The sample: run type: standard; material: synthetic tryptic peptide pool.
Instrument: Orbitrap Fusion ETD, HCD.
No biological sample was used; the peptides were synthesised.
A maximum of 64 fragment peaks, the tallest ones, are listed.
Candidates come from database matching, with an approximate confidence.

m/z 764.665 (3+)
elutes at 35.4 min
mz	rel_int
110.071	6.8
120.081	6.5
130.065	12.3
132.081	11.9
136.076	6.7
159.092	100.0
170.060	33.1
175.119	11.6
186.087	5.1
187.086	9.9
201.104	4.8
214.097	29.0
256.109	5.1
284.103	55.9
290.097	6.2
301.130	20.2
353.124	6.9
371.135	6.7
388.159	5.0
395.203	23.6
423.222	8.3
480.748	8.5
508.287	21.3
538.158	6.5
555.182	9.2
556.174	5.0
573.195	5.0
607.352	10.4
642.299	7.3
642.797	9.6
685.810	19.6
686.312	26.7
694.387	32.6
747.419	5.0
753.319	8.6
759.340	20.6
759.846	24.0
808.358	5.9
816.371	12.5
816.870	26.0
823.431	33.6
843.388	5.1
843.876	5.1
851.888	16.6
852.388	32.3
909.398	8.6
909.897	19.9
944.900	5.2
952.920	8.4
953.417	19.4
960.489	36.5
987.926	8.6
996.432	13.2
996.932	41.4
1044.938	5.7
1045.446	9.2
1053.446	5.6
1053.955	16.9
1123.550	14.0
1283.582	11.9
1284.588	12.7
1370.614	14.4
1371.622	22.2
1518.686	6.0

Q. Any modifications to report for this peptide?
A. Yes, the peptide bears carbamidomethylation on C10.

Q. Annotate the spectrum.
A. 175.119 -> y1+ +R, 395.203 -> y3+ +GY, 508.287 -> y4+ +L, 607.352 -> y5+ +V, 694.387 -> y6+ +S, 823.431 -> y7+ +E, 960.489 -> y8+ +H, 480.748 -> y8++, 1123.550 -> y9+ +Y, 1283.582 -> y10+ +C[+57.0215], 642.299 -> y10++, 1370.614 -> y11+ +S, 685.810 -> y11++, 759.340 -> y12++ +F, 816.371 -> y13++ +N, 851.888 -> y14++ +A, 909.398 -> y15++ +D, 952.920 -> y16++ +S, 996.432 -> y17++ +S, 1053.446 -> y18++ +N, 301.130 -> b2+ +WN, 388.159 -> b3+ +S, 987.926 -> y17-NH3++, 1044.938 -> y18-NH3++, 284.103 -> b2-NH3+, 371.135 -> b3-NH3+, 573.195 -> b5-NH3+, 186.087 -> int AN, 290.097 -> int SSD, 110.071 -> imm. H, 120.081 -> imm. F, 136.076 -> imm. Y, 159.092 -> imm. W, 642.797 -> y10++ isotope, 686.312 -> y11++ isotope, 759.846 -> y12++ isotope, 852.388 -> y14++ isotope, 1045.446 -> y18-NH3++ isotope, 1284.588 -> y10+ isotope, 1371.622 -> y11+ isotope

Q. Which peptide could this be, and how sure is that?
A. WNSSDANFSC[+57.0215]YHESVLGYR
How sure: 0.99

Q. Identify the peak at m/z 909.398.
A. The identity of the m/z 909.398 peak is y15++: the last 15 residues (DANFSCYHESVLGYR), charge 2+.

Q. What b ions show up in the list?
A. b2 and b3.

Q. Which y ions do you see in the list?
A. y1, y3, y4, y5, y6, y7, y8, y9, y10, y11, y12, y13, y14, y15, y16, y17 and y18.